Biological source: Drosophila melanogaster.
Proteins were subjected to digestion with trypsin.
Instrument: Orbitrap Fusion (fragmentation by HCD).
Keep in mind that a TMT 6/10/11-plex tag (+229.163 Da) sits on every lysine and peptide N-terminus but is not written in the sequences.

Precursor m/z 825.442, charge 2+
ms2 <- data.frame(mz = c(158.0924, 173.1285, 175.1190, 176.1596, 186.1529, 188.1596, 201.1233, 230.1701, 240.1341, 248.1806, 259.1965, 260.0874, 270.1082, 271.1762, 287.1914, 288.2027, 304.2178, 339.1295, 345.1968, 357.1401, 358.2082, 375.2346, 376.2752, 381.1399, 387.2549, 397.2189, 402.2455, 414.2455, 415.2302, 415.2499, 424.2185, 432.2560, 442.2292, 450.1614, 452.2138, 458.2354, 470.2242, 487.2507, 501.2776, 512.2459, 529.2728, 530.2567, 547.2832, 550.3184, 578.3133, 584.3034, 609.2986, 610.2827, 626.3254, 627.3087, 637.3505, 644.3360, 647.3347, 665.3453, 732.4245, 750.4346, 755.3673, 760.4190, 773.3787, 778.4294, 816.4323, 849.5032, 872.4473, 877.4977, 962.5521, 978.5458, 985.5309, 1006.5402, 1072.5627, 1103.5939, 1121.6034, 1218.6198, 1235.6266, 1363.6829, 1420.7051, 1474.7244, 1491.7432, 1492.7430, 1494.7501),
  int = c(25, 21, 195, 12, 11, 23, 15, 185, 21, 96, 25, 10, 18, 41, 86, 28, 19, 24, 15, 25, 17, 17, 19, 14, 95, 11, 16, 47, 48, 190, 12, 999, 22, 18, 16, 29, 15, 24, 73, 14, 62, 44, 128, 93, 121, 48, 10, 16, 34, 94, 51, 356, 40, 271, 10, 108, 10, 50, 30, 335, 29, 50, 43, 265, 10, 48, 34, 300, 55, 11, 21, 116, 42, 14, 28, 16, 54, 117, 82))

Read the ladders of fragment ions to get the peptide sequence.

Precursor m/z = 825.442, charge = 2+, neutral mass = 1648.869 Da.

y series from the C-terminal end, starting value H2O + H+ (19.018):
y1 175.1190: +156.1012 = R
y2 288.2027: +113.0837 = L/I
y3 375.2346: +87.0319 = S
y4 432.2560: +57.0214 = G
y5 547.2832: +115.0272 = D
y6 644.3360: +97.0528 = P
y7 773.3787: +129.0427 = E
y8 872.4473: +99.0686 = V
y9 985.5309: +113.0836 = L/I
y10 1072.5627: +87.0318 = S
y11 1235.6266: +163.0639 = Y
y12 1363.6829: +128.0563 = Q
Delta mass, final y ion to intact peptide (MH+): 286.19 = G with the terminal +229.16

b ions read from the N-terminal end; the starting point is a proton (1.007):
b1 287.1914: +286.1841 = G with the terminal +229.16
b2 415.2499: +128.0585 = Q
b3 578.3133: +163.0634 = Y
b4 665.3453: +87.0320 = S
b5 778.4294: +113.0841 = L/I
b6 877.4977: +99.0683 = V
b7 1006.5402: +129.0425 = E
b8 1103.5939: +97.0537 = P
b9 1218.6198: +115.0259 = D

The spectrum is assigned to GQYSLVEPDGSIR, calculated mass 1648.862 Da. The ladders do not distinguish L from I.

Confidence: almost certain, 99%
Interpreted peaks:
175.1190	y1
288.2027	y2
375.2346	y3
432.2560	y4
547.2832	y5
644.3360	y6
773.3787	y7
872.4473	y8
985.5309	y9
1072.5627	y10
1235.6266	y11
1363.6829	y12
287.1914	b1
415.2499	b2
578.3133	b3
665.3453	b4
778.4294	b5
877.4977	b6
1006.5402	b7
1103.5939	b8
1218.6198	b9
158.0924	y1-NH3
271.1762	y2-NH3
358.2082	y3-NH3
414.2455	y4-H2O
415.2302	y4-NH3
529.2728	y5-H2O
530.2567	y5-NH3
626.3254	y6-H2O
627.3087	y6-NH3
755.3673	y7-H2O
647.3347	b4-H2O
760.4190	b5-H2O
259.1965	a1
387.2549	a2
550.3184	a3
637.3505	a4
750.4346	a5
849.5032	a6
978.5458	a7
816.4323	p-H2O^2
173.1285	int SL-CO
201.1233	int SL
260.0874	int DGS
270.1082	int PDG
357.1401	int PDGS
470.2242	int PDGSI
230.1701	whole tag